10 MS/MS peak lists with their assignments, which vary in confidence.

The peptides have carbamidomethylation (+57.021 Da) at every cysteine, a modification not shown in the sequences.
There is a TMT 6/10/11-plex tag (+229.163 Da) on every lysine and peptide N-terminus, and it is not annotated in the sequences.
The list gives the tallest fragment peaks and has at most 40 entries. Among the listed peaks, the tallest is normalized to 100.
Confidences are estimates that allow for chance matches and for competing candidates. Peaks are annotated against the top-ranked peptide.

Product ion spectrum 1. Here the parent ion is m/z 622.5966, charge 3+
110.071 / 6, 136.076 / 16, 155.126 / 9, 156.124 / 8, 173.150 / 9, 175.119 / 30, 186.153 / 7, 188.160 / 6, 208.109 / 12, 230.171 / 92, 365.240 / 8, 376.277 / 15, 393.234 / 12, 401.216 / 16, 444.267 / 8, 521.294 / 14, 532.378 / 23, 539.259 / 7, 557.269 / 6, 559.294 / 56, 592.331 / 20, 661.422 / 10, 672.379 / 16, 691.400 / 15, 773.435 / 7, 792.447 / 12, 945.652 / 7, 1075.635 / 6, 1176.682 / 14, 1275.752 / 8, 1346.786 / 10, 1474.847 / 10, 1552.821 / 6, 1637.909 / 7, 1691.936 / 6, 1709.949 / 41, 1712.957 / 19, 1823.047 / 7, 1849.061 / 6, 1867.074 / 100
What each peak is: [(175.12, "y1 +R"), (401.22, "y3 +PE"), (444.27, "b2 +VD"), (559.29, "b3 +D"), (672.38, "b4 +L"), (557.27, "y5-H3PO4"), (230.17, "tag ion")]
Interpretation: VDDLSSS[Phospho]PTSS[Phospho]PER
Posterior probability: 30%
Competing matches: VDDLSSSPT[Phospho]SS[Phospho]PER (10%); VDDLSS[Phospho]SPTSS[Phospho]PER (10%); VDDLS[Phospho]SSPTSS[Phospho]PER (10%)
Too few site-determining ions to place the modification firmly.

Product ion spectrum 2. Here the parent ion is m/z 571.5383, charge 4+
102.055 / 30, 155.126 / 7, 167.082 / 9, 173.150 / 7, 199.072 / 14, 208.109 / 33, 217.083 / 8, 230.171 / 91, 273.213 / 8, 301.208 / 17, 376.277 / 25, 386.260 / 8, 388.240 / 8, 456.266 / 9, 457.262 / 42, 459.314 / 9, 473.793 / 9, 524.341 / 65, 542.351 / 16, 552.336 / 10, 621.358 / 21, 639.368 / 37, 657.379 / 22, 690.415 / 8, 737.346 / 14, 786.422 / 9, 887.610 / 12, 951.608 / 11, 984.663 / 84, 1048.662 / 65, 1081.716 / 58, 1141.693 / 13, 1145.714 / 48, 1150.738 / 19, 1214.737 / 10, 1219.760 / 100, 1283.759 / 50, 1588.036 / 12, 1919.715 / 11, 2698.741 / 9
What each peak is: [(376.28, "y1 +K"), (951.61, "y4 +KAM[Oxidation]"), (1048.66, "y5 +P"), (1145.71, "y6 +P"), (301.21, "b1 +A"), (388.24, "b2 +S"), (459.31, "y2-CH4SO"), (887.61, "y4-CH4SO"), (984.66, "y5-CH4SO"), (1081.72, "y6-CH4SO"), (1214.74, "y7-H3PO4"), (457.26, "b3-H3PO4"), (657.38, "b5-H3PO4"), (737.35, "b5-H2O"), (786.42, "b6-H3PO4"), (273.21, "a1"), (102.06, "imm E"), (230.17, "tag ion")]
Interpretation: ASS[Phospho]LSESS[Phospho]PPKAM[Oxidation]K
Posterior probability: 80%
Competing matches: ASSLS[Phospho]ESS[Phospho]PPKAM[Oxidation]K (5%); ASS[Phospho]LSES[Phospho]SPPKAM[Oxidation]K (5%)
Too few site-determining ions to place the modification firmly.

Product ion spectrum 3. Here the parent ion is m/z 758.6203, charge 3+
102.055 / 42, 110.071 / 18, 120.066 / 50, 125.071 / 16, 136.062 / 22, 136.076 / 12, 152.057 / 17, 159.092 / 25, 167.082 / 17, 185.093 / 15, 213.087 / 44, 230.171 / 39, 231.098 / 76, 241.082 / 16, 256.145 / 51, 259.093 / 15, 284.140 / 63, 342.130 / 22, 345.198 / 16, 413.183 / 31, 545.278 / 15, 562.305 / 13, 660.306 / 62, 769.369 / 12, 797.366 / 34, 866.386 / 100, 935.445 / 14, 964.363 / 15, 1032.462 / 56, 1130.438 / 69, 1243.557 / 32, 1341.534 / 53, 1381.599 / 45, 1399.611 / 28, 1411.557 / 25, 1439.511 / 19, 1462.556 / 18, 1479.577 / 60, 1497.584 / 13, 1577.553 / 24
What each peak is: [(120.07, "y1 +T"), (345.20, "b1 +D"), (545.28, "b3 +AE"), (660.31, "b4 +D"), (797.37, "b5 +H"), (964.36, "b6 +S[Phospho]"), (1439.51, "b10"), (102.06, "y1-H2O"), (231.10, "y2-H2O"), (866.39, "b6-H3PO4"), (1130.44, "b8-H3PO4"), (1341.53, "b10-H3PO4"), (769.37, "a5"), (167.08, "internal-SP-H2O"), (185.09, "internal-SP"), (241.08, "internal-EE-H2O"), (256.15, "internal-PW-CO"), (259.09, "internal-EE"), (284.14, "internal-PW"), (413.18, "internal-PWE"), (110.07, "imm H"), (159.09, "imm W"), (230.17, "tag ion")]
Interpretation: DAEDHS[Phospho]PS[Phospho]PNSSPWEET
Posterior probability: 98%
Competing matches: none
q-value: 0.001

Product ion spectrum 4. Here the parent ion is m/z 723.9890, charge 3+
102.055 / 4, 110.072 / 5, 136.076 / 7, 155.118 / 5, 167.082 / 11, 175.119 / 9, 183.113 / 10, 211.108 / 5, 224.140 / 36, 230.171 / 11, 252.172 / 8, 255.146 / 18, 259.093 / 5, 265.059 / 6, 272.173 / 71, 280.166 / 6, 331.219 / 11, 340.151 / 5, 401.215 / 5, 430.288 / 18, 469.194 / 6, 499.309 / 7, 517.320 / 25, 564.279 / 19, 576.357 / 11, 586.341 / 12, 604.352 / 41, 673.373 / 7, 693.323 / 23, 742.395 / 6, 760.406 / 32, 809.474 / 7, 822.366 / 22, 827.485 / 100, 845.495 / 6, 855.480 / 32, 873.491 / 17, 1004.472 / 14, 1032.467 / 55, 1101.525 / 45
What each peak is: [(175.12, "y1 +R"), (272.17, "y2 +P"), (401.22, "y3 +E"), (564.28, "y4 +Y"), (693.32, "y5 +E"), (822.37, "y6 +E"), (331.22, "b1 +T"), (430.29, "b2 +V"), (517.32, "b3 +S"), (604.35, "b4 +S"), (255.15, "y2-NH3"), (1004.47, "y8-H3PO4"), (1101.53, "y9-H3PO4"), (499.31, "b3-H2O"), (586.34, "b4-H2O"), (673.37, "b5-H2O"), (760.41, "b6-H3PO4"), (873.49, "b7-H3PO4"), (576.36, "a4"), (259.09, "internal-EE"), (265.06, "internal-PS[Phospho]"), (102.06, "imm E"), (136.08, "imm Y"), (230.17, "tag ion")]
Interpretation: TVSSSS[Phospho]LPS[Phospho]LEEYEPR
Posterior probability: 50%
Competing matches: TVSSS[Phospho]SLPS[Phospho]LEEYEPR (45%)
Too few site-determining ions to place the modification firmly.

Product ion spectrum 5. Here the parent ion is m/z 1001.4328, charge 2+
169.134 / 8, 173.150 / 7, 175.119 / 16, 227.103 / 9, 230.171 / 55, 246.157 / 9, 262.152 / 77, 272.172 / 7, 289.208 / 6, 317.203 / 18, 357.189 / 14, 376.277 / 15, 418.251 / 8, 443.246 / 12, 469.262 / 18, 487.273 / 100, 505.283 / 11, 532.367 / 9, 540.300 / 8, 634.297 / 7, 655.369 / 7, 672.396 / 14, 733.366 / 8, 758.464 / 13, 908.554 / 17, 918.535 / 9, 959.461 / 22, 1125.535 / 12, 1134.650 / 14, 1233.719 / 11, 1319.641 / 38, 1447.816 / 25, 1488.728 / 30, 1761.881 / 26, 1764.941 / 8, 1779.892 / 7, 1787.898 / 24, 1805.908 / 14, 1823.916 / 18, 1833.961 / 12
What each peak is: [(175.12, "y1 +R"), (262.15, "y2 +S"), (634.30, "y5 +WAD"), (733.37, "y6 +V"), (959.46, "y8 +PE"), (317.20, "b1 +S"), (418.25, "b2 +T"), (1125.54, "y10-H3PO4"), (1319.64, "y12-H3PO4"), (487.27, "b3-H3PO4"), (289.21, "a1"), (227.10, "internal-PE"), (230.17, "tag ion")]
Interpretation: STS[Phospho]PPPS[Phospho]PEVWADSR
Posterior probability: 99%
Competing matches: none

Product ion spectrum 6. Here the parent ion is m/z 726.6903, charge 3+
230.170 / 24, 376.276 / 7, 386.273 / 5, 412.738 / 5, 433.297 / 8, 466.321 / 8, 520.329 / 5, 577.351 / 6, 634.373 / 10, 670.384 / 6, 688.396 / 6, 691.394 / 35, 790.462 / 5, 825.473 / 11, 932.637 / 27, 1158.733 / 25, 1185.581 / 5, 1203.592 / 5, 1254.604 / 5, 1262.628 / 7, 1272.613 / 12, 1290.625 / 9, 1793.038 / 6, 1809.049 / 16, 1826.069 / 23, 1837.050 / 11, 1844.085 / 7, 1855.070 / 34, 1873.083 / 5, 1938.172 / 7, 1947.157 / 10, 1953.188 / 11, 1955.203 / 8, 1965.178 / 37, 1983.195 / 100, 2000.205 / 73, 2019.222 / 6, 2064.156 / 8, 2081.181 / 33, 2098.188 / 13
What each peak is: [(376.28, "y1 +K"), (433.30, "y2 +G"), (520.33, "y3 +S"), (577.35, "y4 +G"), (634.37, "y5 +G"), (691.39, "y6 +G"), (790.46, "y7 +V"), (386.27, "b1 +R"), (688.40, "b4 +TNS"), (670.38, "b4-H2O"), (1203.59, "b11-H3PO4"), (1290.63, "b12-H3PO4"), (230.17, "tag ion")]
Interpretation: RTNSTGGSS[Phospho]GSSVGGGSGK
Posterior probability: 25%
Competing matches: RTNSTGGSSGSS[Phospho]VGGGSGK (25%); RTNSTGGS[Phospho]SGSSVGGGSGK (20%); RTNSTGGSSGS[Phospho]SVGGGSGK (20%)
Too few site-determining ions to place the modification firmly.

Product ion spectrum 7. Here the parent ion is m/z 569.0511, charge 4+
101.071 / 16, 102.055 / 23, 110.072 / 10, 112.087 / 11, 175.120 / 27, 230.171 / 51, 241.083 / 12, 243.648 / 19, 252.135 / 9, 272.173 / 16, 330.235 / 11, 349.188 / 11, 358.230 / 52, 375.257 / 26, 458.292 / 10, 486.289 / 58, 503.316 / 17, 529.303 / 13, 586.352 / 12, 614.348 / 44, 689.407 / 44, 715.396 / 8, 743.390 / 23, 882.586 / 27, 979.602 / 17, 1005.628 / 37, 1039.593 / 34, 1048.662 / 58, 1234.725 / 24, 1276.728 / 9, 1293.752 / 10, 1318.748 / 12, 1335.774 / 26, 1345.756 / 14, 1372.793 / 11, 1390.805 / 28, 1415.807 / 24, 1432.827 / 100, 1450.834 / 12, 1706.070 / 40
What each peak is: [(175.12, "y1 +R"), (272.17, "y2 +P"), (882.59, "y5 +PKR"), (358.23, "b1 +Q"), (486.29, "b2 +Q"), (614.35, "b3 +Q"), (743.39, "b4 +E"), (1048.66, "y7-H3PO4"), (1234.73, "y9-H3PO4"), (1335.77, "y10-H3PO4"), (1432.83, "y11-H3PO4"), (330.24, "a1"), (458.29, "a2"), (586.35, "a3"), (715.40, "a4"), (101.07, "imm Q"), (102.06, "imm E"), (112.09, "imm R-NH3"), (230.17, "tag ion")]
Interpretation: QQQEPTGEPS[Phospho]PKRPR
Posterior probability: 99%
Competing matches: none

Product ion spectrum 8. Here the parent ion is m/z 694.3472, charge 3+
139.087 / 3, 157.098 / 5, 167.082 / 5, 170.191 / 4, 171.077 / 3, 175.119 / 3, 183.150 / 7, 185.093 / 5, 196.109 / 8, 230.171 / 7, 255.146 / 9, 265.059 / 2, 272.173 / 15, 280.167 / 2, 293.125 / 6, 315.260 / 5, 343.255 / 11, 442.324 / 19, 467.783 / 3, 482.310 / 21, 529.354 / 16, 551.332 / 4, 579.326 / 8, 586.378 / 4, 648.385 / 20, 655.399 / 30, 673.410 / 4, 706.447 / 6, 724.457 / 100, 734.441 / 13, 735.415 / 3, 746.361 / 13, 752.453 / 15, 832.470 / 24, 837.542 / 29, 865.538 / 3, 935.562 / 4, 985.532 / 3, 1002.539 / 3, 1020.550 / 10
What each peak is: [(175.12, "y1 +R"), (272.17, "y2 +P"), (482.31, "y4 +PL"), (746.36, "y6 +PS[Phospho]"), (343.26, "b1 +I"), (442.32, "b2 +V"), (529.35, "b3 +S"), (586.38, "b4 +G"), (255.15, "y2-NH3"), (551.33, "y5-H3PO4"), (648.39, "y6-H3PO4"), (735.42, "y7-H3PO4"), (832.47, "y8-H3PO4"), (1020.55, "y10-H3PO4"), (655.40, "b5-H3PO4"), (752.45, "b6-H3PO4"), (865.54, "b7-H3PO4"), (315.26, "a1"), (157.10, "internal-PS-CO"), (167.08, "internal-PS-H2O"), (185.09, "internal-PS"), (265.06, "internal-S[Phospho]P"), (230.17, "tag ion")]
Interpretation: IVSGS[Phospho]PISTPSPS[Phospho]PLPR
Posterior probability: 80%
Competing matches: IVSGSPIST[Phospho]PSPS[Phospho]PLPR (10%); IVSGSPIS[Phospho]TPSPS[Phospho]PLPR (5%)
Too few site-determining ions to place the modification firmly.

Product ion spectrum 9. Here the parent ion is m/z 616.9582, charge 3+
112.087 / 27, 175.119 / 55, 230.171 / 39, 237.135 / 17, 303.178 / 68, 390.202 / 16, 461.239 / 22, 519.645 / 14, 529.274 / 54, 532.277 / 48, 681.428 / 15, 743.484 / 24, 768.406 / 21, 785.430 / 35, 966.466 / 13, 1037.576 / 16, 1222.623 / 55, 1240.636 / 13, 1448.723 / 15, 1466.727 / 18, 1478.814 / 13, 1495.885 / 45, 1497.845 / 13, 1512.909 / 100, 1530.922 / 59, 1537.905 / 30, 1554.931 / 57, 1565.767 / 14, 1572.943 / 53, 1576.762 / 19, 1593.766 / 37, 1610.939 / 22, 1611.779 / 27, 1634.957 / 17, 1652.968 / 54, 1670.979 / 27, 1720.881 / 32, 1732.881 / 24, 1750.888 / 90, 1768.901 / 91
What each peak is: [(175.12, "y1 +R"), (303.18, "y2 +Q"), (529.27, "y4 +PE"), (390.20, "b1 +C"), (461.24, "b2 +A"), (532.28, "b3 +A"), (785.43, "b5 +PR"), (966.47, "y9-H3PO4"), (768.41, "b5-NH3"), (1222.62, "b10-H3PO4"), (1448.72, "b12-H3PO4"), (112.09, "imm R-NH3"), (230.17, "tag ion")]
Interpretation: CAAPRPPSSS[Phospho]PEQR
Posterior probability: 85%
Competing matches: CAAPRPPSS[Phospho]SPEQR (10%); CAAPRPPS[Phospho]SSPEQR (5%)
Too few site-determining ions to place the modification firmly.
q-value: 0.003

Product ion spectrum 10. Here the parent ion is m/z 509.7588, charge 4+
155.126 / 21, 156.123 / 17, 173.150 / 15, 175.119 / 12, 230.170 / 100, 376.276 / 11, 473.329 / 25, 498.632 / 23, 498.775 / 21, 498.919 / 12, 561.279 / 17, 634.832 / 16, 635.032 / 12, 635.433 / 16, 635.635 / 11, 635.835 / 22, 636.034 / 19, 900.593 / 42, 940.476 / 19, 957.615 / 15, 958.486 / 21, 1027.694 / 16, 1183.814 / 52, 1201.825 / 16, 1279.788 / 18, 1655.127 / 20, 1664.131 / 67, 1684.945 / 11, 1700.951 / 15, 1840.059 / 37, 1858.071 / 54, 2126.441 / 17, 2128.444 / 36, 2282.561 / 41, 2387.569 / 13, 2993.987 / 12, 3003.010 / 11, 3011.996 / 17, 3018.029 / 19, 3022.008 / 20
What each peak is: [(175.12, "y1 +R"), (900.59, "b4"), (957.62, "b5 +G"), (561.28, "y5-H3PO4"), (1279.79, "b8-H3PO4"), (230.17, "tag ion")]
Interpretation: VKVDGPRS[Phospho]PS[Phospho]YGR
Posterior probability: 90%
Competing matches: none

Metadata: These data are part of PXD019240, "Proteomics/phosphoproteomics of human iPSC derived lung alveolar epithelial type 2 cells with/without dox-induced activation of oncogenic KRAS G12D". The sample material stems from Homo sapiens. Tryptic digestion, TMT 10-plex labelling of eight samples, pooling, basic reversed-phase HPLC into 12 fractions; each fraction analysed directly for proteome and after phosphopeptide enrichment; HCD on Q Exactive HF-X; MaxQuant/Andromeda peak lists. Digestion was done with trypsin. The instrument was Q Exactive HF-X. Charge deconvolution was applied to those fragments whose charge was readable.